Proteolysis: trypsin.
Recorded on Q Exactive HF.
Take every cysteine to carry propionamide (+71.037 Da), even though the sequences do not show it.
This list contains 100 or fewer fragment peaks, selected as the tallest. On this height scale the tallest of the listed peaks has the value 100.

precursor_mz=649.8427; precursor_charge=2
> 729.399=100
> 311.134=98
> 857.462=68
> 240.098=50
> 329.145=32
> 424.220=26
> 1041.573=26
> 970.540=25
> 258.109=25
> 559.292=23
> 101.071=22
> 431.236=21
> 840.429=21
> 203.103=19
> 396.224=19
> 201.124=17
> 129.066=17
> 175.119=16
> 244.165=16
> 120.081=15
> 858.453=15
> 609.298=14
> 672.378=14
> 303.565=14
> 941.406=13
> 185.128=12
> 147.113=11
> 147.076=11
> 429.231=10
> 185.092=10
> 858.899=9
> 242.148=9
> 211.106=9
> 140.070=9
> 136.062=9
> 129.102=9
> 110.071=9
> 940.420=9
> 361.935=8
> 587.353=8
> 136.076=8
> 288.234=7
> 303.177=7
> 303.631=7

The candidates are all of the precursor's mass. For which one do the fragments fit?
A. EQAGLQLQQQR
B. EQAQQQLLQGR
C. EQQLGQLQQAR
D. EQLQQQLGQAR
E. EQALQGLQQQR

It's E: EQALQGLQQQR.

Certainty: 99%
Annotated peaks: Imm-Q at 101.07 | y1 at 175.12 | int(AL) at 185.13 | b2-H2O at 240.10 | int(LQ) at 242.15 | b2 at 258.11 | y2 at 303.18 | b3-H2O at 311.13 | b3 at 329.15 | b4-H2O at 424.22 | y7 2+ at 429.23 | y3 at 431.24 | y4 at 559.29 | b6-H2O at 609.30 | y5 at 672.38 | y6 at 729.40 | y7-NH3 at 840.43 | y7 at 857.46 | y8 at 970.54 | y9 at 1041.57